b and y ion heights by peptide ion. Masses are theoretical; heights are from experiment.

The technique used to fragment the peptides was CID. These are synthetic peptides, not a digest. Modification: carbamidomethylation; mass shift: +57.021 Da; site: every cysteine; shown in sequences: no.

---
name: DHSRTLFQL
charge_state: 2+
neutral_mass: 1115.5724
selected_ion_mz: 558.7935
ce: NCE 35
productMz: [253.093, 260.160, 299.141, 340.125, 355.683, 389.235, 407.229, 429.217, 493.246, 496.226, 501.280, 520.313, 597.274, 621.361, 710.358, 777.462, 857.426, 864.494, 985.485]
intensity: [13.7, 6.5, 0.1, 1.7, 1.1, 1.1, 7.2, 4.7, 100.0, 3.9, 14.1, 1.3, 1.7, 1.8, 16.1, 3.6, 24.6, 18.6, 2.4]
ann: ["b2", "y2", "b5(2+)", "b3", "b6(2+)", "y6(2+)", "y3", "b7(2+)", "b8(2+)", "b4", "y8(2+)", "y4", "b5", "y5", "b6", "y6", "b7", "y7", "b8"]

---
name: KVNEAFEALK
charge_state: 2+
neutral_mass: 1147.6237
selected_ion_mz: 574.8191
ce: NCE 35
productMz: [228.171, 260.197, 271.650, 304.176, 331.234, 342.214, 345.184, 404.216, 409.706, 445.224, 460.277, 461.237, 471.256, 501.766, 510.772, 542.293, 607.345, 678.382, 689.362, 807.425, 818.404, 889.441, 921.468, 1002.525, 1020.536]
intensity: [5.0, 6.4, 0.3, 0.2, 18.5, 1.7, 0.3, 0.2, 2.3, 2.1, 8.2, 2.8, 5.5, 1.1, 1.7, 7.6, 14.6, 30.1, 5.3, 15.8, 20.2, 25.7, 100.0, 37.6, 75.7]
ann: ["b2", "y2", "b5(2+)", "y5(2+)", "y3", "b3", "b6(2+)", "y7(2+)", "b7(2+)", "b8(2+)", "y4", "y8(2+)", "b4", "b9(2+)", "y9(2+)", "b5", "y5", "y6", "b6", "y7", "b7", "b8", "y8", "b9", "y9"]

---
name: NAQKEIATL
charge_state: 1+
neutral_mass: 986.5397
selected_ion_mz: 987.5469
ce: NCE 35
productMz: [314.146, 417.271, 442.241, 546.313, 571.283, 674.408, 684.367, 755.405, 802.467, 856.452, 873.504]
intensity: [10.0, 0.2, 16.9, 0.4, 37.6, 18.2, 75.7, 96.9, 8.8, 100.0, 3.8]
ann: ["b3", "y4", "b4", "y5", "b5", "y6", "b6", "b7", "y7", "b8", "y8"]

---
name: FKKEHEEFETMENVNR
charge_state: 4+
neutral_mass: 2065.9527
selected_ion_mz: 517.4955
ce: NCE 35
productMz: [175.119, 194.619, 251.640, 267.141, 267.158, 276.171, 289.162, 310.156, 316.162, 335.687, 359.178, 381.682, 388.230, 400.208, 402.193, 404.266, 432.206, 435.875, 464.730, 479.555, 496.727, 502.273, 512.225, 533.308, 538.264, 555.239, 560.584, 570.261, 602.785, 631.316, 631.621, 634.782, 640.635, 653.309, 670.367, 718.829, 762.356, 783.351, 799.410, 832.354, 840.372, 863.404, 889.906, 896.402, 1075.521]
intensity: [2.2, 1.3, 6.3, 0.1, 0.1, 0.6, 28.7, 0.1, 9.3, 0.2, 0.3, 7.4, 17.0, 0.3, 2.4, 0.5, 2.3, 15.0, 6.9, 14.7, 1.0, 53.8, 0.3, 0.3, 0.4, 10.5, 33.0, 0.1, 16.5, 35.2, 35.2, 1.1, 0.6, 100.0, 0.1, 74.4, 1.2, 25.9, 0.2, 2.5, 22.9, 0.2, 0.2, 0.1, 0.1]
ann: ["y1", "y3(2+)", "y4(2+)", "b6(3+)", "b4(2+)", "b2", "y2", "b7(3+)", "y5(2+)", "b5(2+)", "b8(3+)", "y6(2+)", "y3", "b6(2+)", "b9(3+)", "b3", "y7(2+)", "b10(3+)", "b7(2+)", "b11(3+)", "y8(2+)", "y4", "y12(3+)", "b4", "b8(2+)", "y13(3+)", "b13(3+)", "y9(2+)", "b9(2+)", "y5", "b15(3+)", "y10(2+)", "y15(3+)", "b10(2+)", "b5", "b11(2+)", "y6", "b12(2+)", "b6", "y13(2+)", "b13(2+)", "y7", "b14(2+)", "y14(2+)", "b8"]

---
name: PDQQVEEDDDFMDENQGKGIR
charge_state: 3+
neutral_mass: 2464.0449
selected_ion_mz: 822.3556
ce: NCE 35
productMz: [288.203, 341.146, 345.224, 386.725, 451.246, 469.204, 473.319, 508.760, 530.341, 568.273, 574.280, 647.814, 658.399, 697.315, 705.328, 762.841, 772.442, 826.358, 884.876, 901.485, 941.385, 998.931, 1016.512, 1056.412, 1060.921, 1089.432, 1126.990, 1145.974, 1147.552, 1171.439, 1294.621, 1318.507, 1409.648, 1449.547, 1524.675, 1564.574, 1639.702, 1693.617, 1807.660]
intensity: [2.4, 15.5, 9.8, 3.6, 14.8, 18.0, 3.3, 7.8, 12.6, 21.0, 7.8, 39.4, 9.3, 6.9, 22.8, 18.2, 10.2, 1.4, 37.7, 12.6, 15.3, 100.0, 12.4, 3.9, 1.8, 2.2, 9.4, 2.9, 6.2, 11.8, 7.9, 3.9, 2.5, 1.2, 0.3, 2.9, 1.6, 1.5, 0.2]
ann: ["y2", "b3", "y3", "y7(2+)", "y8(2+)", "b4", "y4", "y9(2+)", "y5", "b5", "y10(2+)", "y11(2+)", "y6", "b6", "y12(2+)", "y13(2+)", "y7", "b7", "y15(2+)", "y8", "b8", "y17(2+)", "y9", "b9", "b18(2+)", "b19(2+)", "y19(2+)", "b20(2+)", "y10", "b10", "y11", "b11", "y12", "b12", "y13", "b13", "y14", "b14", "b15"]

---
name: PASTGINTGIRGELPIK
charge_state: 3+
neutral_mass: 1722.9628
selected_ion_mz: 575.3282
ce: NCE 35
productMz: [169.097, 235.670, 256.129, 260.197, 300.192, 357.177, 357.250, 414.198, 463.295, 470.334, 491.806, 527.282, 534.793, 542.330, 563.304, 599.351, 599.376, 627.826, 655.893, 656.398, 684.367, 684.404, 732.894, 734.928, 742.373, 778.444, 789.436, 799.394, 812.499, 813.962, 912.479, 925.583, 982.604, 1068.580, 1083.652, 1197.695, 1254.644, 1367.728, 1367.801]
intensity: [1.9, 0.1, 1.8, 0.3, 0.1, 3.3, 3.3, 0.4, 0.2, 3.4, 0.8, 1.2, 0.6, 1.3, 25.7, 4.3, 4.3, 1.6, 6.2, 6.2, 23.9, 23.9, 1.9, 14.9, 0.1, 100.0, 3.1, 0.3, 0.3, 27.0, 0.2, 0.1, 0.1, 0.3, 0.1, 0.1, 0.1, 0.4, 0.4]
ann: ["b2", "y4(2+)", "b3", "y2", "y5(2+)", "b4", "y3", "b5", "y8(2+)", "y4", "y9(2+)", "b6", "b11(2+)", "y10(2+)", "b12(2+)", "y11(2+)", "y5", "b13(2+)", "y12(2+)", "y6", "b14(2+)", "y13(2+)", "b15(2+)", "y14(2+)", "b8", "y15(2+)", "b16(2+)", "b9", "y7", "y16(2+)", "b10", "y8", "y9", "b11", "y10", "y11", "b13", "b14", "y13"]

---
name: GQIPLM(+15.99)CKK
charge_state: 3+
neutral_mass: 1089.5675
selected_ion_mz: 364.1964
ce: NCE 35
productMz: [147.113, 186.087, 218.123, 275.208, 299.171, 396.709, 435.238, 453.251, 472.738, 509.308, 582.274, 695.358, 816.374]
intensity: [0.7, 26.0, 0.1, 0.1, 8.5, 50.7, 0.2, 100.0, 0.2, 8.9, 0.3, 0.1, 0.1]
ann: ["y1", "b2", "y3(2+)", "y2", "b3", "y6(2+)", "y3", "y7(2+)", "b8(2+)", "b5", "y4", "y5", "b7"]